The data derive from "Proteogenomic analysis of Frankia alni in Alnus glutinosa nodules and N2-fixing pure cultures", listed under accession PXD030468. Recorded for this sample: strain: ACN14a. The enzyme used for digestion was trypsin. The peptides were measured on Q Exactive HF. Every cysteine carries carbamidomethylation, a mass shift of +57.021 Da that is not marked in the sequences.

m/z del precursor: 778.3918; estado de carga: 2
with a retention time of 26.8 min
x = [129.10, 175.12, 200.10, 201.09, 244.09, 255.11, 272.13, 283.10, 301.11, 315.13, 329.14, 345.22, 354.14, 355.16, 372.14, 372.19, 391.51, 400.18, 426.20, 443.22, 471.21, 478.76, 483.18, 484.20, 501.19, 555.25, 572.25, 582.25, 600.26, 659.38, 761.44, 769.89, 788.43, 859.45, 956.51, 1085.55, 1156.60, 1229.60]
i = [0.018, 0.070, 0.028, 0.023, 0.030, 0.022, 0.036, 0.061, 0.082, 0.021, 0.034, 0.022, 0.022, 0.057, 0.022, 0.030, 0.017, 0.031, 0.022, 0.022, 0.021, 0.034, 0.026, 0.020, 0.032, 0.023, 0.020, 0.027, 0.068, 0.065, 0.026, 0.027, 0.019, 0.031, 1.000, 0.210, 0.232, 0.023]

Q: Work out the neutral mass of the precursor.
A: The calculation (m/z − 1.00728) × 2 returns 1554.769 Da.

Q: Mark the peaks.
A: y1 175.12, y3 345.22, y6 659.38, y7 788.43, y8 859.45, y9 956.51, y9++ 478.76, y10 1085.55, y11 1156.60, b3 272.13, b4 329.14, b5 400.18, b6 471.21, b7 600.26, b7-H2O 582.25, a2 129.10, a6 443.22, parent-NH3++ 769.89, GAA internal 200.10, AE internal 201.09, EN internal 244.09, GDGA internal 301.11, AEN internal 315.13

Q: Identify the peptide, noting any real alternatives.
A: VGDGAAEPAENTVVAR 99%

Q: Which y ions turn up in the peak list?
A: y1, y3, y6, y7, y8, y9, y10 and y11.